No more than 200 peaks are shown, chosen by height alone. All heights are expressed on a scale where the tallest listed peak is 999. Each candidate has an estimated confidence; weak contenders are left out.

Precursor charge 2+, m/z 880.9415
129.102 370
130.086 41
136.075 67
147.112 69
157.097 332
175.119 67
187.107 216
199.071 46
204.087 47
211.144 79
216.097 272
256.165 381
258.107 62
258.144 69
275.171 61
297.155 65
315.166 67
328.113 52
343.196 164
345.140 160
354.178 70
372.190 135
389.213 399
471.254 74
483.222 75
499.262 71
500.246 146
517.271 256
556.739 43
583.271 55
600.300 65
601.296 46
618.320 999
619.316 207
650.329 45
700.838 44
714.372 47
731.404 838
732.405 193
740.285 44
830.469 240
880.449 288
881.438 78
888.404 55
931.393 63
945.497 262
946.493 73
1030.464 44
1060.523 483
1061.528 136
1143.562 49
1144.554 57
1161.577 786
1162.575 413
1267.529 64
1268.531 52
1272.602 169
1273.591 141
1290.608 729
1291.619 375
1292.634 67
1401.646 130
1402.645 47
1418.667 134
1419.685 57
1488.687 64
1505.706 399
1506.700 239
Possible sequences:
1. GVVSQETDDVLTQNQK	good
Modified residues: none
Monoisotopic mass: 1759.8588 Da
Mass error: +5.5 ppm
Bond coverage: 14 of 15
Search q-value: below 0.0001
From protein: Uncharacterized protein (A0A7M7GCM7)
Protein positions: 177-192
Species: Nasonia vitripennis
Residues the ladder does not order: G1-V2
Marked peaks:
147.11  y1
275.17  y2
389.21  y3
517.27  y4
618.32  y5
731.40  y6
830.47  y7
945.50  y8
1060.52  y9
1161.58  y10
1290.61  y11
1418.67  y12
1505.71  y13
157.10  b2
256.17  b3
343.20  b4
471.25  b5
600.30  b6
931.39  b9
1030.46  b10
1143.56  b11
130.09  y1-NH3
258.14  y2-NH3
372.19  y3-NH3
499.26  y4-H2O
500.25  y4-NH3
601.30  y5-NH3
714.37  y6-NH3
1144.55  y10-NH3
1272.60  y11-H2O
1401.65  y12-NH3
700.84  y12-H2O(2+)
1488.69  y13-NH3
583.27  b6-NH3
129.10  a2
187.11  int. VS
216.10  int. SQ
258.11  int. QE
297.16  int. VSQ-H2O
315.17  int. VSQ
345.14  int. SQE
732.41  y6 13C
946.49  y8 13C
1061.53  y9 13C
1162.58  y10 13C
1291.62  y11 13C
1402.65  y12-NH3 13C
1506.70  y13 13C

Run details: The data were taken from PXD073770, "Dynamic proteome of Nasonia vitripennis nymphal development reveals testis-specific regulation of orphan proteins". The sample analysed here came from Nasonia vitripennis. The peptides result from digestion with trypsin. Note that the instrument was Q Exactive HF.